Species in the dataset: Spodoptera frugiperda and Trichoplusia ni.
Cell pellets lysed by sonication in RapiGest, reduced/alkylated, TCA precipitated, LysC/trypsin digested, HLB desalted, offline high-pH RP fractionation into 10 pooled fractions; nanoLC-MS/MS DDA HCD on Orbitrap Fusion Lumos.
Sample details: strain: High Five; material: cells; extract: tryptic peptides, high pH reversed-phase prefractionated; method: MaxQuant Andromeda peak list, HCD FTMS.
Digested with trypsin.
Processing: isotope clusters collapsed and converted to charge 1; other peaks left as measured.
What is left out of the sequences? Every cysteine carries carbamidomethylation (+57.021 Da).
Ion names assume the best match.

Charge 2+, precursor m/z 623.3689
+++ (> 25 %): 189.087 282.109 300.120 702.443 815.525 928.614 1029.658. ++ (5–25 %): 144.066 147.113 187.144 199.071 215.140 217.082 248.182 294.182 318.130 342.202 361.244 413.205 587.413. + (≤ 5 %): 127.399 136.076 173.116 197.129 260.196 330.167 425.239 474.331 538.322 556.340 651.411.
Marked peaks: 147.113 -> y1; 260.196 -> y2; 361.244 -> y3; 474.331 -> y4; 587.413 -> y5; 702.443 -> y6; 815.525 -> y7; 928.614 -> y8; 1029.658 -> y9; 217.082 -> b2; 318.130 -> b3; 199.071 -> b2-H2O; 300.120 -> b3-H2O; 413.205 -> b4-H2O; 189.087 -> a2; 187.144 -> internal TL-CO; 197.129 -> internal TL-H2O; 215.140 -> internal TL; 342.202 -> internal LLD
Sequence: DTTLLDLLTLK
Assignment confidence: firm, 99%
Formula: C56H100N12O19
Theoretical neutral mass: 1244.7228 Da
Share of listed intensity explained: 85%
Backbone bonds with an ion: 9 of 10
Source protein: Uncharacterized protein LOC113505076 (LOC113505076, A0A7E5WT99)
Location: 884-894